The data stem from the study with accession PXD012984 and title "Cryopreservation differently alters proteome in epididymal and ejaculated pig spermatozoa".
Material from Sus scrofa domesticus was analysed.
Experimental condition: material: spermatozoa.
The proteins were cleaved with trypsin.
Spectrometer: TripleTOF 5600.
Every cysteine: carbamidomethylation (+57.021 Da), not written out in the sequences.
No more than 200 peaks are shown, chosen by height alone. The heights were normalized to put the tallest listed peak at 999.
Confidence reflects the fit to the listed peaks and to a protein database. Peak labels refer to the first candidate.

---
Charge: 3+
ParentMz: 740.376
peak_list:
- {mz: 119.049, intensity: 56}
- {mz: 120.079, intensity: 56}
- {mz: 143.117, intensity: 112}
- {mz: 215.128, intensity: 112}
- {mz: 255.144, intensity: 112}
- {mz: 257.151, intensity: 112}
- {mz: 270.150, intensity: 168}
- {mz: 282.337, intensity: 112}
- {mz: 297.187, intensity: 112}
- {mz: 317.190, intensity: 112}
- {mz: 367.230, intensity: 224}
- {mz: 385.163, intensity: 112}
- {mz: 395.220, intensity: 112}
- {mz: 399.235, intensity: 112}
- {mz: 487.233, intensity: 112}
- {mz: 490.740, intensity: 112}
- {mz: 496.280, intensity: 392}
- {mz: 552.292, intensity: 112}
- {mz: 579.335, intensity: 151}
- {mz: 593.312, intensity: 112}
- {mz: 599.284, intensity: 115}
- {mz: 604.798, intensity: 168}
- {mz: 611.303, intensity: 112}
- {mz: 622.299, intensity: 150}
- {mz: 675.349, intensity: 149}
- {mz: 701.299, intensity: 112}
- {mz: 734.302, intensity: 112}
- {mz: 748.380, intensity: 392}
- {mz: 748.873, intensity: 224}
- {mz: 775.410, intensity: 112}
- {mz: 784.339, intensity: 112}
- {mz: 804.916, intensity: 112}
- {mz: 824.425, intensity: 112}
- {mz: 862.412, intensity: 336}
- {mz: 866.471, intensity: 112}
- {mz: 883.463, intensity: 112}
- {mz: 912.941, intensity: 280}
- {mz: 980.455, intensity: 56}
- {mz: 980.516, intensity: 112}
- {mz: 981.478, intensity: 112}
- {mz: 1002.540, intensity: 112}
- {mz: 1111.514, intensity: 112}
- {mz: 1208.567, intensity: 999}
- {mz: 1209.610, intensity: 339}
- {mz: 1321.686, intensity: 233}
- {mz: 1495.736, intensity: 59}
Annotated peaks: 317.190: y3 +AAR, 579.335: y5 +YV, 1111.514: y9, 1208.567: y10 +P, 604.798: y10 2+, 1321.686: y11 +L, 1495.736: y13 +SS, 748.380: y13 2+, 804.916: y14 2+ +L, 862.412: y15 2+ +D, 912.941: y16 2+ +T, 496.280: b5, 611.303: b6 +D, 399.235: y4-NH3
Proposed sequence: (pyro)-QLGLTDLSSLPMHTYYVAAR (probable, 90%)
Mods: cyclisation to pyroglutamate on the N-terminus; Chemical formula: C100H155N25O30S; Monoisotopic mass: 2218.1092 Da; Share of listed intensity explained: 47%; Bond coverage: 9 of 19; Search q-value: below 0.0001; Neutral mass: 2218.106 Da; Order not shown by the fragments: Q1-L4, M12-Y15, Y16-V17, A18-R20